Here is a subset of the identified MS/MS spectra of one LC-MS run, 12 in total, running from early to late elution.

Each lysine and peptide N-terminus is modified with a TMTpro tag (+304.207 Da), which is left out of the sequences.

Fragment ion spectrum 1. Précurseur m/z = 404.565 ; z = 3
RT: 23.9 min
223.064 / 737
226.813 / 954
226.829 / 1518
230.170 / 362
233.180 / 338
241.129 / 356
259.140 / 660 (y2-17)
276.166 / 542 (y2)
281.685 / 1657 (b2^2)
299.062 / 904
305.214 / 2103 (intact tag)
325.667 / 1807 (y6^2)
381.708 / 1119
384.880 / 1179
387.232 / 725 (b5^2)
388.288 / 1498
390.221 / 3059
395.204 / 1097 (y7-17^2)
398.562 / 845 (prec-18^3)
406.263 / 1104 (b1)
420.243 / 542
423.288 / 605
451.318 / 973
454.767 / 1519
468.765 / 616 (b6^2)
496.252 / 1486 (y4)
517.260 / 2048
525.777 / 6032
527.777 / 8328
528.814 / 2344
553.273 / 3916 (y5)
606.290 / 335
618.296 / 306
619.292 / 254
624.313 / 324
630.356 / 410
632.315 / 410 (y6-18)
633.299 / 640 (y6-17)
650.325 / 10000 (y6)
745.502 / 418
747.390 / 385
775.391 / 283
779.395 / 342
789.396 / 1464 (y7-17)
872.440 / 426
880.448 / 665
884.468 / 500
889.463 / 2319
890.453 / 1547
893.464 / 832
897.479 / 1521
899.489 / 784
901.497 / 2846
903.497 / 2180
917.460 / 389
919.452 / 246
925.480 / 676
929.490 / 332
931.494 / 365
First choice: TRPGGYTR 0.99
Explained intensity: 35%; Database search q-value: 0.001; Protein: Large ribosomal subunit protein bL17 (rplQ, Q6MJ37); Protein positions: 90-97; Taxon: Bdellovibrio bacteriovorus

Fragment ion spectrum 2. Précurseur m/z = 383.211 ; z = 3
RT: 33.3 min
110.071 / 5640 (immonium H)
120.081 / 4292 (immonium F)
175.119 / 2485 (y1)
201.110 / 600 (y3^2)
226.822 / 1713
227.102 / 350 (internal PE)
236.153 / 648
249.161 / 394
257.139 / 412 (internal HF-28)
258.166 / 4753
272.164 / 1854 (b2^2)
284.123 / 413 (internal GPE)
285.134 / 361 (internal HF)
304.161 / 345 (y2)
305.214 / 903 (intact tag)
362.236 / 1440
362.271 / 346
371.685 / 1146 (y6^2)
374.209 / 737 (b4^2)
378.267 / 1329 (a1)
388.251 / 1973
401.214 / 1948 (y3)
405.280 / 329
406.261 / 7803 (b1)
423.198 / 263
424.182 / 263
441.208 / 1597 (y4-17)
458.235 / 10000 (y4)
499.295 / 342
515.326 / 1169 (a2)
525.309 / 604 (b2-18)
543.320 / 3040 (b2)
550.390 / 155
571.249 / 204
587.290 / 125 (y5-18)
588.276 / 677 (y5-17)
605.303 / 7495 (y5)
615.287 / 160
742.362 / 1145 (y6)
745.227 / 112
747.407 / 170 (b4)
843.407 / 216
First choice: THFGPER 0.99
Explained intensity: 81%; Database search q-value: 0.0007; Protein: Gene product involved in ubiquinone production (aarF, Q6MQN8); Protein positions: 392-398; Taxon: Bdellovibrio bacteriovorus

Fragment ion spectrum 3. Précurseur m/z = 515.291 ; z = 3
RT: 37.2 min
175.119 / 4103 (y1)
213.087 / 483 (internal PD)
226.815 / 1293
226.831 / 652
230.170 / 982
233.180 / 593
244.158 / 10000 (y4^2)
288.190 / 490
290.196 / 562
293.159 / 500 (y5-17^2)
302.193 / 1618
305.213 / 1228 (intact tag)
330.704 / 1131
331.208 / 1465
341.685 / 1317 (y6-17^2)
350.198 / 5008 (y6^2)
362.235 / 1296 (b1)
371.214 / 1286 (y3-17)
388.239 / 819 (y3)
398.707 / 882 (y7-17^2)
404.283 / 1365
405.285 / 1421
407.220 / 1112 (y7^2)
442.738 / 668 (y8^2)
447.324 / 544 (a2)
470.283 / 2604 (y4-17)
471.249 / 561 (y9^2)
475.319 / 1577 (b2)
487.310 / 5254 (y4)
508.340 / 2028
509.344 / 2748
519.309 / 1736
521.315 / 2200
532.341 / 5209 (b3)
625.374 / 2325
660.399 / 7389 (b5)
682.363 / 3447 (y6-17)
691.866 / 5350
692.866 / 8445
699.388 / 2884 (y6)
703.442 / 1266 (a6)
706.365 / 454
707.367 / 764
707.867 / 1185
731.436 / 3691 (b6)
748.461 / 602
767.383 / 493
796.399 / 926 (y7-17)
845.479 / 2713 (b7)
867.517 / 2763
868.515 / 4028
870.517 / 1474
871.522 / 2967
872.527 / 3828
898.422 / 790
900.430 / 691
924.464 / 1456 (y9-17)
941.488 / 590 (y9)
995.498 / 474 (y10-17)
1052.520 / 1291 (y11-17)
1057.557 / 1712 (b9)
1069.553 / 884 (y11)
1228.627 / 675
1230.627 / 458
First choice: GLGAGANPDVGRR 0.99
Explained intensity: 56%; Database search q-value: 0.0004; Protein: Cell division protein FtsZ (ftsZ, Q6MIG9); Protein positions: 68-80; Taxon: Bdellovibrio bacteriovorus

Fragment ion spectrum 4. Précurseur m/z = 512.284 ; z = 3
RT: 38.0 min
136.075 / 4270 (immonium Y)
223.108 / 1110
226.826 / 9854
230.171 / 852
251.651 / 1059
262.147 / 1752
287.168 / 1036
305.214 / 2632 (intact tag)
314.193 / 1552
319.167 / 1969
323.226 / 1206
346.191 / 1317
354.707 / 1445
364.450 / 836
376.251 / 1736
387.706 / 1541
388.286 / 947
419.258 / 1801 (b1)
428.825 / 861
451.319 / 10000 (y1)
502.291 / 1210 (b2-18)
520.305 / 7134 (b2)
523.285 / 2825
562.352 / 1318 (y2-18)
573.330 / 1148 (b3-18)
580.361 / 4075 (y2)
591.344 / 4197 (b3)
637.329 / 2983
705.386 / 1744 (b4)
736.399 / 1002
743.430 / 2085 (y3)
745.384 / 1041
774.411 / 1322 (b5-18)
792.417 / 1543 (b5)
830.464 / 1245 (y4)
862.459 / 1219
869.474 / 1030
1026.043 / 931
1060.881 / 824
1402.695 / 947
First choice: NTANSYEK 0.99
Explained intensity: 52%; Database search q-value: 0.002; Protein: Outer membrane protein A (ompA, Q6MQT0); Protein positions: 92-99; Taxon: Bdellovibrio bacteriovorus

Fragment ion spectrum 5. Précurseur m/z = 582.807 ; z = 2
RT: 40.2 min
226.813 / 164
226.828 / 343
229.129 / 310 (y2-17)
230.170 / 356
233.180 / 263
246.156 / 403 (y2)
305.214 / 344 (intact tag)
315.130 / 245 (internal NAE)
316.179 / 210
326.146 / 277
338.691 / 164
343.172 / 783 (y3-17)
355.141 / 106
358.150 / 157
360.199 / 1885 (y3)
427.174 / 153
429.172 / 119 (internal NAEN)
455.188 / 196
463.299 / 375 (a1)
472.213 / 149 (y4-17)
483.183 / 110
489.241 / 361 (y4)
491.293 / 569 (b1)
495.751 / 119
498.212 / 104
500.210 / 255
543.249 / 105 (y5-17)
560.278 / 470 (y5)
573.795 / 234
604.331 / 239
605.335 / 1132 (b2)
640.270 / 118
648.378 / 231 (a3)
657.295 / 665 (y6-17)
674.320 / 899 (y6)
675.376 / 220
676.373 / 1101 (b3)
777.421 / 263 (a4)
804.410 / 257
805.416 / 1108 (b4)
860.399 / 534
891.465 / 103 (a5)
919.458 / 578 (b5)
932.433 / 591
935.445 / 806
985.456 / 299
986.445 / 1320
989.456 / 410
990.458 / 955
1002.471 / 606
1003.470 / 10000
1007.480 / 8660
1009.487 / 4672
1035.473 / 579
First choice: WNAENAR 0.99
Explained intensity: 27%; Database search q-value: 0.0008; Protein: DNA-directed RNA polymerase subunit beta (rpoB, Q6MJ09); Protein positions: 1176-1182; Taxon: Bdellovibrio bacteriovorus

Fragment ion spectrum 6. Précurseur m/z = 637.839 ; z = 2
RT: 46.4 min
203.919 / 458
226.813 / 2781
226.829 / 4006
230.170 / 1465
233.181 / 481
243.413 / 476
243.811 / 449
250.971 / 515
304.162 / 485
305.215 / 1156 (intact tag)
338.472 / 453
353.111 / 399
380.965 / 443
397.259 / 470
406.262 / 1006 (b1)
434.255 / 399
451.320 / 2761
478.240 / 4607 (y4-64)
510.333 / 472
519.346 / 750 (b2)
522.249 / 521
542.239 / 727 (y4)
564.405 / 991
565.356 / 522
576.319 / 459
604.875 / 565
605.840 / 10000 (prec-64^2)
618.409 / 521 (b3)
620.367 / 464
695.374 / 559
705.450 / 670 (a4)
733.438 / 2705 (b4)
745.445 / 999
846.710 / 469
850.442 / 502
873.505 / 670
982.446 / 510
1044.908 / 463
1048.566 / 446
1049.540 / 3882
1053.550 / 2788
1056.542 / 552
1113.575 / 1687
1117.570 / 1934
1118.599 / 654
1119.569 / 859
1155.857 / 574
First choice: TIVDM[Oxidation]GYR 0.90
Explained intensity: 37%; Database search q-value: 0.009; Protein: L-glutamate gamma-semialdehyde dehydrogenase (putA, Q6MNK1); Protein positions: 390-397; Taxon: Bdellovibrio bacteriovorus

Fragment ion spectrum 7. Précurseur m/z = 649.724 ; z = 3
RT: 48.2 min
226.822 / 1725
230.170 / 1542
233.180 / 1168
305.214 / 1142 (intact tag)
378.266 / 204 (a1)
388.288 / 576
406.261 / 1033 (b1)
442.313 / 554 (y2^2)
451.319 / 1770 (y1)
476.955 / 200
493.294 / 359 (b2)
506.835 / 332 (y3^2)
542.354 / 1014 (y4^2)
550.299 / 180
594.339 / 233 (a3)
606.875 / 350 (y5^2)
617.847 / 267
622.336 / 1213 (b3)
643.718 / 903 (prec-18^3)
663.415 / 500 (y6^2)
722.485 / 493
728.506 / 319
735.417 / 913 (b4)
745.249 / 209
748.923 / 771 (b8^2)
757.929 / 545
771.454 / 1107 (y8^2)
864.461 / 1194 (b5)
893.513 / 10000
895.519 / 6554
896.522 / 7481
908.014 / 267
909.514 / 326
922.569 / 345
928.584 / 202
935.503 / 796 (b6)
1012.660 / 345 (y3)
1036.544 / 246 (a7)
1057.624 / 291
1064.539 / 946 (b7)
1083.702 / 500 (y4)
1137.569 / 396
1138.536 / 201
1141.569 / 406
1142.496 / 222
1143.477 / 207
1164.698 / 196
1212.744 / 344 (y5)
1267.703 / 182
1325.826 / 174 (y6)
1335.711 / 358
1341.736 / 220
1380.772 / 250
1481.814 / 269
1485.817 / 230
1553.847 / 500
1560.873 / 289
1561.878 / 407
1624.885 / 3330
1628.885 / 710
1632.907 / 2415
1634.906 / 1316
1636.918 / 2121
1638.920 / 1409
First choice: TSELEAEKK 0.99
Explained intensity: 26%; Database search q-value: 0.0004; Protein: Outer membrane protein beta-barrel domain-containing protein (Bd0101, Q6MRH9); Protein positions: 67-75; Taxon: Bdellovibrio bacteriovorus

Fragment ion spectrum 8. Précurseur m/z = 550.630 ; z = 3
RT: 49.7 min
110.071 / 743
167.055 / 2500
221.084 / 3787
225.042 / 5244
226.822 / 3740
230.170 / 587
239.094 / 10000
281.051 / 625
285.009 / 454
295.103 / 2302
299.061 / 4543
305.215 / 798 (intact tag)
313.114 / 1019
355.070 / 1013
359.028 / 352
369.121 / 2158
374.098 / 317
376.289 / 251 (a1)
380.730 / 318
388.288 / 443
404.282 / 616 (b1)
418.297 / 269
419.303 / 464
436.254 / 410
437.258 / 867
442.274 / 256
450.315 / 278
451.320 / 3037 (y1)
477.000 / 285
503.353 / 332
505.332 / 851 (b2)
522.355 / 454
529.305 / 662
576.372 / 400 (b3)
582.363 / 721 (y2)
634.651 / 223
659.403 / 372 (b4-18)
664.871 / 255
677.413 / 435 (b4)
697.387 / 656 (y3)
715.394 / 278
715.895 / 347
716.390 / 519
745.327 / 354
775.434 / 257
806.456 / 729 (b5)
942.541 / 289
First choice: VTATEM[Oxidation]DMK 0.90
Explained intensity: 16%; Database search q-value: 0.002; Protein: Putative signal peptide protein containing LysM motif (Bd2473, Q6MKC8); Protein positions: 302-310; Taxon: Bdellovibrio bacteriovorus

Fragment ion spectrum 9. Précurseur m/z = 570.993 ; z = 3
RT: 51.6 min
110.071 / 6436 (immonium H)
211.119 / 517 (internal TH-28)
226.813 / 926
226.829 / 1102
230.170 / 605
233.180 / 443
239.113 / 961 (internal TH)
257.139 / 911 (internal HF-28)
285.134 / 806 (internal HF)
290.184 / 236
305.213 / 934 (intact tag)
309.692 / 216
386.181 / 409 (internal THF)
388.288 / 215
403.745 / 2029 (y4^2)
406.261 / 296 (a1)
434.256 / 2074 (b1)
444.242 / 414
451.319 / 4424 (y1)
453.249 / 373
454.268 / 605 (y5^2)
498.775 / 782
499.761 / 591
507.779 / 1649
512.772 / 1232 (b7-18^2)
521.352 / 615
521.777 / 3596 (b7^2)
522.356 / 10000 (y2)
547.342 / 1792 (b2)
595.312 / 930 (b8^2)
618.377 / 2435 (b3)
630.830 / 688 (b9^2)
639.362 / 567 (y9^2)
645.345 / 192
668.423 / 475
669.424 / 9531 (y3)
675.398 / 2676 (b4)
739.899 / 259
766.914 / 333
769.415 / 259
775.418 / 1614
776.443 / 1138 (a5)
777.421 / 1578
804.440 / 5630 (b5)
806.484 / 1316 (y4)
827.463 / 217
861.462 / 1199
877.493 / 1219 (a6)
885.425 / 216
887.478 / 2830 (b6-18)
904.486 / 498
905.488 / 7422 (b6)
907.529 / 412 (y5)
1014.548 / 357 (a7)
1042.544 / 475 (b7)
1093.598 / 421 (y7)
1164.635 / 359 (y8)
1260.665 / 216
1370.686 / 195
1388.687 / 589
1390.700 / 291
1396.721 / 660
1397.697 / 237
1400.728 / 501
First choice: EIAGETHFAK 0.99
Explained intensity: 81%; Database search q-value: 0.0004; Protein: Elongation factor G 1 (fusA1, Q6MJ13); Protein positions: 505-514; Taxon: Bdellovibrio bacteriovorus

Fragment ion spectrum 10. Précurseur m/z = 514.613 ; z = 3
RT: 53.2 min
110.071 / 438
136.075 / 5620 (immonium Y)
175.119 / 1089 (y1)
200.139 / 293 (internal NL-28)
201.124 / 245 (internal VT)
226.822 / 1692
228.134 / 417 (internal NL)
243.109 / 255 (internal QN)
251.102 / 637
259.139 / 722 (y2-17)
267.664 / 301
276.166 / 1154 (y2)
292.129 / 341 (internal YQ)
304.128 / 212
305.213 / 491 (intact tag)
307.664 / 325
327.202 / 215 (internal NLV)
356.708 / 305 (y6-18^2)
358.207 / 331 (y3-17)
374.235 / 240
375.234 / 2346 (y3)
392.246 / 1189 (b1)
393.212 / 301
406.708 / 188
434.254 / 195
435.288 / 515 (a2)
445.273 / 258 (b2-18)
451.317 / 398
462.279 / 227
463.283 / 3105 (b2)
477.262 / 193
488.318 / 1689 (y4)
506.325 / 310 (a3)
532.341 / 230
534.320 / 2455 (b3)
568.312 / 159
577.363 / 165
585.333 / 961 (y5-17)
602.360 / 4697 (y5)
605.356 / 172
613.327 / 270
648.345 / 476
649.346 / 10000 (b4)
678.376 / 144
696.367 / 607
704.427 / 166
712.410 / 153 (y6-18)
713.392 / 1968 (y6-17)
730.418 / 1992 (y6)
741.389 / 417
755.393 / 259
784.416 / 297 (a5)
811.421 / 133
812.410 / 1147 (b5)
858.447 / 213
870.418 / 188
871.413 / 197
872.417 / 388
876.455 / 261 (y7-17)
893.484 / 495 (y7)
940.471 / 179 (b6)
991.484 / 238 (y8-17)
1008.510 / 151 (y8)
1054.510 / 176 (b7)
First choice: SAADYQNLVTR 0.99
Explained intensity: 83%; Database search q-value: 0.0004; Protein: Cis/trans isomerase (cti, Q6MMH8); Protein positions: 749-759; Taxon: Bdellovibrio bacteriovorus

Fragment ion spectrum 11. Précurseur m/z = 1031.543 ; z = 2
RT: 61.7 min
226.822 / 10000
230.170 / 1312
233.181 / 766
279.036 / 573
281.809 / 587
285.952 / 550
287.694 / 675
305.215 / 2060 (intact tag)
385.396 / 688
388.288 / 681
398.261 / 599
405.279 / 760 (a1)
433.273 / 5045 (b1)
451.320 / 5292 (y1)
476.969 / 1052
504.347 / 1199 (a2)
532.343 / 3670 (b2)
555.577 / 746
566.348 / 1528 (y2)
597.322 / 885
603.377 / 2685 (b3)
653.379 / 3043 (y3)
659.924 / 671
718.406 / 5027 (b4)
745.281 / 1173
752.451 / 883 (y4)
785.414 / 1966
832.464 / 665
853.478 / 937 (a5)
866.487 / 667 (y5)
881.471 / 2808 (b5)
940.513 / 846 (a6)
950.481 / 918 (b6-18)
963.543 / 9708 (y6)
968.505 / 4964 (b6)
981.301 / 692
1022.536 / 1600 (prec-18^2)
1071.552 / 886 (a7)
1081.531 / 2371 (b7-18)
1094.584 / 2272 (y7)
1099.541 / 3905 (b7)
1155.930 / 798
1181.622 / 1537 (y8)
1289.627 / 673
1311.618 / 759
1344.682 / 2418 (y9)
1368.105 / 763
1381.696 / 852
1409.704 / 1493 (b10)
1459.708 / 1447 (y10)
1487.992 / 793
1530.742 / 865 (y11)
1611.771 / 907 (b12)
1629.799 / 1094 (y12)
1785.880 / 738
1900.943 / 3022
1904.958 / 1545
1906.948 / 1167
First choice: QVADYSMPNVSDK 0.99
Explained intensity: 67%; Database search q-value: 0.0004; Protein: Capsular polysaccharide synthesis enzyme Cap5G (capG, Q6MME0); Protein positions: 344-356; Taxon: Bdellovibrio bacteriovorus

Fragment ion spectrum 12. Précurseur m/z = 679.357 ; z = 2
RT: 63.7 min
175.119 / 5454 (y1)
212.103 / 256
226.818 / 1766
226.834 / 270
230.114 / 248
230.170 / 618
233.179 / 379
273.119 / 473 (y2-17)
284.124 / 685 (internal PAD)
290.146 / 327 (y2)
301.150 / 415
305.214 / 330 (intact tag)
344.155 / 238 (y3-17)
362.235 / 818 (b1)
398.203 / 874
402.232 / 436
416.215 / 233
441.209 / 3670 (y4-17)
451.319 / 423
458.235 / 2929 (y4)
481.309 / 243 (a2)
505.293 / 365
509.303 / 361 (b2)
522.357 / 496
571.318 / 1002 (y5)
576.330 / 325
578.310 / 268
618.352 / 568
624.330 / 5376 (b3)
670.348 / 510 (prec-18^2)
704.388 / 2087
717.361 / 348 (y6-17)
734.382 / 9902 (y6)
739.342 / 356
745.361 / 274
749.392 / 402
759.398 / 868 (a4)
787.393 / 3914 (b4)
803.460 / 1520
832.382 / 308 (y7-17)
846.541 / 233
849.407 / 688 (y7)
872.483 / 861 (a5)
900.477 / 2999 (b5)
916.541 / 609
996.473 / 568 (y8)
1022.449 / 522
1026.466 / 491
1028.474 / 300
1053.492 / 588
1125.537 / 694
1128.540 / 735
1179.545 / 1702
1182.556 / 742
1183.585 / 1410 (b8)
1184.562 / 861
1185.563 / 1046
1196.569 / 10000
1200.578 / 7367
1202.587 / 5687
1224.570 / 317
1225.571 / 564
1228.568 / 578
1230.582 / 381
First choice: GFDYLPADR 0.99
Explained intensity: 49%; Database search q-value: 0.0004; Protein: Uncharacterized protein (Bd1448, Q6MN17); Protein positions: 840-848; Taxon: Bdellovibrio bacteriovorus

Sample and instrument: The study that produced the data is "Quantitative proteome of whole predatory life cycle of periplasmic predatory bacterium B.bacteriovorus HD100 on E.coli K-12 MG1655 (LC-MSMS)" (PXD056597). Sample origin: Bdellovibrio bacteriovorus HD100. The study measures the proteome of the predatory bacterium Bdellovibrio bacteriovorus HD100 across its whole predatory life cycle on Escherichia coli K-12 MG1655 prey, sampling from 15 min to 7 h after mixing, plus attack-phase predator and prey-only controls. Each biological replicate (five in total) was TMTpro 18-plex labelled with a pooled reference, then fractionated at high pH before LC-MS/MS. The digestion used trypsin. Mass spectrometer used: Orbitrap Fusion Lumos.